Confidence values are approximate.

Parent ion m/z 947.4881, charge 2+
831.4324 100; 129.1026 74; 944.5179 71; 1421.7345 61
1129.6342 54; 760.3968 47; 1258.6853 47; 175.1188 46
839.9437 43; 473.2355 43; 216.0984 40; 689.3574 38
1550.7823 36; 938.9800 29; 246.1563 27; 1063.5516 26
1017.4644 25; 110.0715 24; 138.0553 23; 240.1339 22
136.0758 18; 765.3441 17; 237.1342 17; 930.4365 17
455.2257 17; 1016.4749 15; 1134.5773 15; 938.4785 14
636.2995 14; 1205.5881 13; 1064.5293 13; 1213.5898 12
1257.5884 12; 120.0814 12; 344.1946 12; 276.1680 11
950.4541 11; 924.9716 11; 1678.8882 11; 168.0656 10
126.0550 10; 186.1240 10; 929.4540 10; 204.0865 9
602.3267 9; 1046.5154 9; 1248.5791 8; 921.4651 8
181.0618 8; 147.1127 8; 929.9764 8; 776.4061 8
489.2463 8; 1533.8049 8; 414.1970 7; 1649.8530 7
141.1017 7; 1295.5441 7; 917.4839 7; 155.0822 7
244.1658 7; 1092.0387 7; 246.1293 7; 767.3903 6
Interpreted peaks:
| m/z | ion |
|---|---|
| 175.1188 | y1 +R |
| 246.1563 | y2 +A |
| 489.2463 | y4 +NE |
| 602.3267 | y5 +L |
| 689.3574 | y6 +S |
| 760.3968 | y7 +A |
| 831.4324 | y8 +A |
| 944.5179 | y9 +L |
| 1129.6342 | y10 +K(cam) |
| 1258.6853 | y11 +E |
| 1421.7345 | y12 +Y |
| 1550.7823 | y13 +E |
| 1678.8882 | y14 +K |
| 839.9437 | y14++ |
| 216.0984 | b2 +SQ |
| 344.1946 | b3 +K |
| 473.2355 | b4 +E |
| 636.2995 | b5 +Y |
| 765.3441 | b6 +E |
| 950.4541 | b7 +K(cam) |
| 1063.5516 | b8 +L |
| 1134.5773 | b9 +A |
| 767.3903 | y13-NH3++ |
| 455.2257 | b4-H2O |
| 1046.5154 | b8-NH3 |
| 938.4785 | precursor-H2O++ |
| 938.9800 | precursor-NH3++ |
| 136.0758 | imm Y |
Potential peptides:
* SQKEYEK(cam)LAASLNEAR (prob. 90%)
Modified residues: carbamidomethylation on K7 | Formula: C80H132N24O29 | Calculated mass: 1892.9592 Da | Bonds covered: 13 of 15 | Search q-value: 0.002 | Organism: Homo sapiens | Observed mass: 1892.962 Da | Residues whose order the peaks leave open: S1-Q2, N13-E14

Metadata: Taxon: Homo sapiens. Recorded for this sample: material: integrin adhesion complexes from keratinocytes; time: 72 h culture; extract: DTBP-crosslinked integrin adhesion complex isolation, in-gel trypsin digestion. The protein sample was treated with trypsin for digestion. Recorded on Q Exactive HF.